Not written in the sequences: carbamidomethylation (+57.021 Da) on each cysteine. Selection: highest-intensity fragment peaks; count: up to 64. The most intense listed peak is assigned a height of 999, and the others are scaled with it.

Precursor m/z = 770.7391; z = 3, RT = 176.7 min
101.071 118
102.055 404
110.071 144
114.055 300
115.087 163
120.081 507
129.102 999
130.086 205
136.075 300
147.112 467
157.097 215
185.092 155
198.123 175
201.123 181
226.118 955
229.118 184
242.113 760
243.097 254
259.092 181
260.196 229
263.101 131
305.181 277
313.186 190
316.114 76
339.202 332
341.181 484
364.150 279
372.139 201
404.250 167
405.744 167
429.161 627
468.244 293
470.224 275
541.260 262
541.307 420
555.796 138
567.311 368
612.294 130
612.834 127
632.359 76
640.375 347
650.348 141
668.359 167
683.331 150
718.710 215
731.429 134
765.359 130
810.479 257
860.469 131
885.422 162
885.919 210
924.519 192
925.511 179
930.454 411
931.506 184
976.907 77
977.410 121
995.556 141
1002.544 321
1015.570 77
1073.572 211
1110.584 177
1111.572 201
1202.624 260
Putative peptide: GVPQ[Deamidated]IEVTFDIDANGIVHVSAK 45%; else GVPQIEVTFDIDANGIVHVSAK isolated at M+1 35%
From protein: Stress-70 protein, mitochondrial (HSPA9, P38646) | Species: Homo sapiens | Measured neutral mass: 2309.195 Da
Fragment ions, assuming the first:
mz,ion
147.11,y1 +K
305.18,y3 +SA
404.25,y4 +V
541.31,y5 +H
640.38,y6 +V
810.48,y8 +GI
405.74,y8 2+
924.52,y9 +N
995.56,y10 +A
1110.58,y11 +D
555.80,y11 2+
157.10,b2 +GV
130.09,y1-NH3
201.12,y2-NH3
129.10,a2
364.15,int TFD
102.06,Imm-E
110.07,Imm-H
120.08,Imm-F

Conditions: Sample from Homo sapiens. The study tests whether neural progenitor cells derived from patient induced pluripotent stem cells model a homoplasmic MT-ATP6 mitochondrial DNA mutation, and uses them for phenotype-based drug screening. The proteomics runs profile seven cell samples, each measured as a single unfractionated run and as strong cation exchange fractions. Conditions of this sample: method: strong cation exchange fractionation; extract: strong cation exchange peptide fraction; fraction: SCX fraction 2. The digestion used trypsin. Frag. method: HCD.